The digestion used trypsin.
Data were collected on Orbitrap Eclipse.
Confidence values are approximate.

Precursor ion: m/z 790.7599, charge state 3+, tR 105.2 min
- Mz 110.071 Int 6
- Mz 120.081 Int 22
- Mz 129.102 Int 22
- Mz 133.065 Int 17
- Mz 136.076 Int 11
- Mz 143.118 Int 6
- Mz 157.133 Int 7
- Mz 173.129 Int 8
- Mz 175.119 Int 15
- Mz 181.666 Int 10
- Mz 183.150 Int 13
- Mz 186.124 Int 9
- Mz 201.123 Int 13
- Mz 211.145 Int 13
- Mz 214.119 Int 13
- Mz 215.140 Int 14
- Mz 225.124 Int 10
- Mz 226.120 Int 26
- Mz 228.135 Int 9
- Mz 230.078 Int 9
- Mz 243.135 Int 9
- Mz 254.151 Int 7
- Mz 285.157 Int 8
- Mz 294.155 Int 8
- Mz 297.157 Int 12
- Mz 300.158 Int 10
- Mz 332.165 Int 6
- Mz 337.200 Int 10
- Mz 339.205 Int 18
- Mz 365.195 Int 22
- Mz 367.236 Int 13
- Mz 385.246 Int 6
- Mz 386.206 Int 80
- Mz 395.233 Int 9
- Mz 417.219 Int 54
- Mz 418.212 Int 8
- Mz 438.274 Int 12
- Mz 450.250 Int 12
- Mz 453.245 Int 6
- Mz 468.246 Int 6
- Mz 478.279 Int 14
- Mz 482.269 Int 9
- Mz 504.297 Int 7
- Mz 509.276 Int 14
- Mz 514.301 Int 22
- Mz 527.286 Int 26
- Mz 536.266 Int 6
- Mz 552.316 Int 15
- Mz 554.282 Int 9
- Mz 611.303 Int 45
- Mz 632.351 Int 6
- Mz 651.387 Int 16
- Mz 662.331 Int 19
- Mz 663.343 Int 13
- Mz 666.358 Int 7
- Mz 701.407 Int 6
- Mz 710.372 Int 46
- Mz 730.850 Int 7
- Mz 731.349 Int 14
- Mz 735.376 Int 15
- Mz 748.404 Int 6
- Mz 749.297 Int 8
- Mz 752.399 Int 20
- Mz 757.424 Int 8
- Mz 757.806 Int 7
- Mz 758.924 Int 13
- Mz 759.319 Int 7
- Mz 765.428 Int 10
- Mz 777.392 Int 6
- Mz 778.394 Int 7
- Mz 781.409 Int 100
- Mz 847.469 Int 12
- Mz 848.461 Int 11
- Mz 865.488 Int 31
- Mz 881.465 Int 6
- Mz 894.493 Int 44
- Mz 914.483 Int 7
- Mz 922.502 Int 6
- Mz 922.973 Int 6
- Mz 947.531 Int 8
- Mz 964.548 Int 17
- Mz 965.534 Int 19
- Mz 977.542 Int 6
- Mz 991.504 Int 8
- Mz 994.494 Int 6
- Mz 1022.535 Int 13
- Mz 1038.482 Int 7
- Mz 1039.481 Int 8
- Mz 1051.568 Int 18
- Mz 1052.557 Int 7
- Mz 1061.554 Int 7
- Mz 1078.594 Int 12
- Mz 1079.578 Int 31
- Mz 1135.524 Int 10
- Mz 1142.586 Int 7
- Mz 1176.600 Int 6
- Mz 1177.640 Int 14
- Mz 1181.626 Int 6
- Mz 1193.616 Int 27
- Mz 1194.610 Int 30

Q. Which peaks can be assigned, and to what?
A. 417.219 = y4 | 554.282 = y5 | 611.303 = y6 | 710.372 = y7 | 781.409 = y8 | 894.493 = y9 | 965.534 = y10 | 1022.535 = y11 | 1079.578 = y12 | 1193.616 = y13 | 922.502 = y19 2+ | 243.135 = b2 | 300.158 = b3 | 527.286 = b5 | 752.399 = b7 | 865.488 = b8 | 964.548 = b9 | 1078.594 = b10 | 977.542 = b20 2+ | 1176.600 = y13-NH3 | 225.124 = b2-H2O | 395.233 = b4-H2O | 509.276 = b5-H2O | 735.376 = b7-NH3 | 847.469 = b8-H2O | 848.461 = b8-NH3 | 947.531 = b9-NH3 | 1061.554 = b10-NH3 | 215.140 = a2 | 183.150 = int(PL-CO) | 186.124 = int(VN-CO) | 211.145 = int(PL) | 214.119 = int(VN) | 226.120 = int(PQ) | 228.135 = int(LN) | 285.157 = int(GLN) | 339.205 = int(PQI) | 365.195 = int(AVGH) | 438.274 = int(PQIV) | 453.245 = int(LNPQ) | 552.316 = int(PQIVN) | 651.387 = int(PQIVNV) | 110.071 = imm(H) | 1194.610 = y13 M+1

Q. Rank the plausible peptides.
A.
1. ELGLNPQIVNVNGGAIAVGHPLGM, probability 0.99

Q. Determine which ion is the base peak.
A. That's y8 at m/z 781.409, in other words the last 8 residues (AVGHPLGM), charge 1+.